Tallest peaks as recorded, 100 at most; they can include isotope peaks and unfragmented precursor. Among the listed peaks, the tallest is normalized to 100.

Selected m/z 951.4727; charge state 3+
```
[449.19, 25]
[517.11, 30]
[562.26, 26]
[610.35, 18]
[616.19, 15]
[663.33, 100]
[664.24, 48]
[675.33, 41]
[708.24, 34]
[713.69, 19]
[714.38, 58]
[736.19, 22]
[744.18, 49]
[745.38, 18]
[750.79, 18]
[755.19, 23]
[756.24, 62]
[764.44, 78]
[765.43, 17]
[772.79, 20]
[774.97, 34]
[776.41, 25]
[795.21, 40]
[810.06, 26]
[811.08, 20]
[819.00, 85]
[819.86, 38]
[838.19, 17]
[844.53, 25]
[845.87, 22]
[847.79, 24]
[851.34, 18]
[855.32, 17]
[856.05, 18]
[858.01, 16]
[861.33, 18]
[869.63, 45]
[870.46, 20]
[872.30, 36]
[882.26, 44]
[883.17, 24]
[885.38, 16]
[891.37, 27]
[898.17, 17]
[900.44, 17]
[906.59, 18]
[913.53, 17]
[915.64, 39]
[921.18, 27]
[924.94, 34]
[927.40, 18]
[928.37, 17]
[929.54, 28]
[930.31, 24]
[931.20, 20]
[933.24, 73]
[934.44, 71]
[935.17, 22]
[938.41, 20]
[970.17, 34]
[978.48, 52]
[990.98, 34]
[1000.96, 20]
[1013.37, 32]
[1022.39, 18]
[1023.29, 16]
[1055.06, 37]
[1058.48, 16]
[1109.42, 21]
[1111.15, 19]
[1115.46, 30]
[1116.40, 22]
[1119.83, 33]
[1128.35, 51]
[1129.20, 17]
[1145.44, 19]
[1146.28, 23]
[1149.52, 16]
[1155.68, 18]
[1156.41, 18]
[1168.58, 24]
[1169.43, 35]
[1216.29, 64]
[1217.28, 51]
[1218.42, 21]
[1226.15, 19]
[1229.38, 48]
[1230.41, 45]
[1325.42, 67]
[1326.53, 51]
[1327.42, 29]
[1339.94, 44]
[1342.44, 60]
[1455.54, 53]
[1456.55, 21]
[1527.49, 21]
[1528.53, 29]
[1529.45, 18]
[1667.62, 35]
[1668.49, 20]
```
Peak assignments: y4 = 517.11 | y5 +V = 616.19 | y6 +Q = 744.18 | y7 +Q = 872.30 | y8 +W = 1058.48 | y9 +G = 1115.46 | y11 +PL = 1325.42 | y11^2 = 663.33 | y14^2 +PLT = 819.00 | b9 = 1145.44 | b10 +A = 1216.29 | b13 +PLT = 1527.49 | b13^2 = 764.44 | b15^2 +PL = 869.63 | b16^2 +G = 898.17 | b17^2 +W = 990.98 | b18^2 +Q = 1055.06 | b20^2 +QV = 1168.58 | b21^2 +D = 1226.15 | b23^2 +NL = 1339.94 | b13-18^2 = 755.19 | y12^2 or b12^2 = 713.69 | y7-17 or a7 = 855.32 | y9+i = 1116.40 | b10+i = 1217.28 | y11+i = 1326.53
Proposed sequence: AYMKPEYFDAPLTPLGWQQVDNLR [0.99]
Modifications: none | Chemical formula: C132H194N32O37S | Theoretical neutral mass: 2851.4003 Da | Precursor mass error: -1.4 ppm | Matched intensity: 32% | Cleavages seen: 11 of 23 | Precursor neutral mass: 2851.396 Da | Residues whose order the peaks leave open: A1-D9, P11-T13, P14-L15, N22-L23

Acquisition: Enzymatic digestion was performed using trypsin. Note that fragmentation was by CID. Low-resolution MS/MS; allow 0.5 m/z on fragment masses.